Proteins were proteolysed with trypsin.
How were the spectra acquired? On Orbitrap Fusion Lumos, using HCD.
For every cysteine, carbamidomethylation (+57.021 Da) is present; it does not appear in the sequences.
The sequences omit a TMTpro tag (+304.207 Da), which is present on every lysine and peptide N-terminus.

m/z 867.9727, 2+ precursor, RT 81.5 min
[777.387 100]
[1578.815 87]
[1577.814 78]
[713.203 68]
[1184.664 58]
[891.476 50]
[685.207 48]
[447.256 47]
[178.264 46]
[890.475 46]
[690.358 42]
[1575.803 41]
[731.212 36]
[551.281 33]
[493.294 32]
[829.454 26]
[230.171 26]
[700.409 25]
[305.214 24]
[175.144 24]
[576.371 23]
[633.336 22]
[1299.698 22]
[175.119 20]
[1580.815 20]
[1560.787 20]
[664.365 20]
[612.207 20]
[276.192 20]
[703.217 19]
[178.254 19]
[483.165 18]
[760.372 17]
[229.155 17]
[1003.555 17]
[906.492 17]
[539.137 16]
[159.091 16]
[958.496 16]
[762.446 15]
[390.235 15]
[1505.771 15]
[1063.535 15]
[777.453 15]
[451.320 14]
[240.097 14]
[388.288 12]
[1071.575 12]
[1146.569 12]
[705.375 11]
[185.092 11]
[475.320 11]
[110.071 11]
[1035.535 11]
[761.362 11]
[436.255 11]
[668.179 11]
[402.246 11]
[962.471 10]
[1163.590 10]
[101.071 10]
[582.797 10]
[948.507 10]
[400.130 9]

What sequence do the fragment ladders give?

For the precursor at m/z 867.9727 in charge state 2+, the neutral mass is 1733.931 Da.

y fragments, read from the C-terminus, starting with one water and one proton (19.018):
y1 175.119: +156.101 = R
y? 402.246: +227.127 = a gap, perhaps A + R, or L/I + N, or Q + V
y? 700.409: +298.163 = residues left unassigned
y? 829.454: +129.045 = E
y? 958.496: +129.042 = E
y? 1071.575: +113.079 = L/I
y? 1184.664: +113.089 = L/I
y? 1299.698: +115.034 = D
Delta (MH+ - last y): 435.24 = M with the terminal +304.21

Take a proton (1.007) as the start and read the b series from the N-terminus:
b1 436.255: +435.248 = M with the terminal +304.21
b2 551.281: +115.026 = D
b3 664.365: +113.084 = L/I
b4 777.453: +113.088 = L/I
b5 906.492: +129.039 = E
b6 1035.535: +129.043 = E
b7 1163.590: +128.055 = Q

Joining the ladders at b 1163.590 and y 402.246: 170.11 = a gap, perhaps A + V, or G + L/I

These steps get as far as MDLLEEQ[170.11][227.127]R, leaving the gaps open. Any L could be I.

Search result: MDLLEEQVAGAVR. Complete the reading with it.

- VA: calculated 170.106, observed 170.11
- GAV: calculated 227.127, observed 227.127
Total: 1733.931 Da calculated, 1733.931 Da from the precursor.

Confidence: 99%
Peak identities: 101.071: Q immonium; 175.119: y1; 305.214: whole tag; 402.246: y4; 436.255: b1; 551.281: b2; 664.365: b3; 700.409: y7; 777.453: b4; 829.454: y8; 906.492: b5; 958.496: y9; 1035.535: b6; 1071.575: y10; 1146.569: b7-NH3; 1163.590: b7; 1184.664: y11; 1299.698: y12